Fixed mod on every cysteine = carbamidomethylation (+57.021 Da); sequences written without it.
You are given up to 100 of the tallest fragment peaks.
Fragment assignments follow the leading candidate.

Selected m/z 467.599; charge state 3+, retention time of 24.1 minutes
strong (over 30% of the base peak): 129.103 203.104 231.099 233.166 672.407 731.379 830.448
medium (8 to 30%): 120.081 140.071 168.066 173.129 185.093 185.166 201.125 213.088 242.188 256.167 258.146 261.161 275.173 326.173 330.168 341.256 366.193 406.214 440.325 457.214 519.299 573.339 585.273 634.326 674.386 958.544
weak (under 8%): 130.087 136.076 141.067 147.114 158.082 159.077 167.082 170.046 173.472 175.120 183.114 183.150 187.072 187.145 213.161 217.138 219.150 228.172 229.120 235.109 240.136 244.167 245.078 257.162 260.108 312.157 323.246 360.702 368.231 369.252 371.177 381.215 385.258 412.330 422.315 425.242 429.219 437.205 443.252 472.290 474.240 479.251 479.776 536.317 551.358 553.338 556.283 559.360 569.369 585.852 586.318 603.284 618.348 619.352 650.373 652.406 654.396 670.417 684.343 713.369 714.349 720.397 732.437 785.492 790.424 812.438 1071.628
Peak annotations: [(129.103, "y1-H2O+"), (130.087, "y1-NH3+"), (147.114, "y1+"), (185.166, "int(VL-CO)"), (201.125, "int(EV-CO)"), (203.104, "a2+"), (213.088, "b2-H2O+"), (213.161, "int(VL)"), (228.172, "int(KV)"), (229.120, "int(EV)"), (231.099, "b2+"), (242.188, "int(LK)"), (257.162, "y2-H2O+"), (258.146, "y2-NH3+"), (260.108, "int(MQ)"), (275.173, "y2+"), (312.157, "b3-H2O+"), (326.173, "int(PDL)"), (330.168, "b3+"), (341.256, "int(VLK)"), (366.193, "y6++"), (406.214, "y3+"), (425.242, "b4-H2O+"), (440.325, "int(VLKV)"), (443.252, "b4+"), (457.214, "int(PDLM)"), (479.776, "y8++"), (519.299, "y4+"), (536.317, "y9++"), (553.338, "b5-H2O+"), (585.273, "int(PDLMQ)"), (585.852, "y10++"), (634.326, "y5+"), (650.373, "y11++"), (652.406, "b6-H2O+"), (670.417, "b6+"), (713.369, "y6-H2O+"), (714.349, "y6-NH3+"), (731.379, "y6+"), (812.438, "y7-H2O+"), (830.448, "y7+"), (958.544, "y8+"), (1071.628, "y9+")]
Candidate: TEVLKVPDLMQK (99%)
PTMs: none | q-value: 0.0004 | Source protein: Exonuclease SbcC (KsCSTR_07100, Q1PZM2) | Protein positions: 52-63 | Order not fixed by the main ion series: none

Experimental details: The specimen is from Candidatus Kuenenia stuttgartensis. Conditions of this sample: run type: fraction series; strain: CSTR1; material: cell extract; extract: size exclusion fraction F4 (0.5 mL); fraction: F4. The protein sample was treated with trypsin for digestion. Run on Orbitrap Fusion, fragmented with HCD.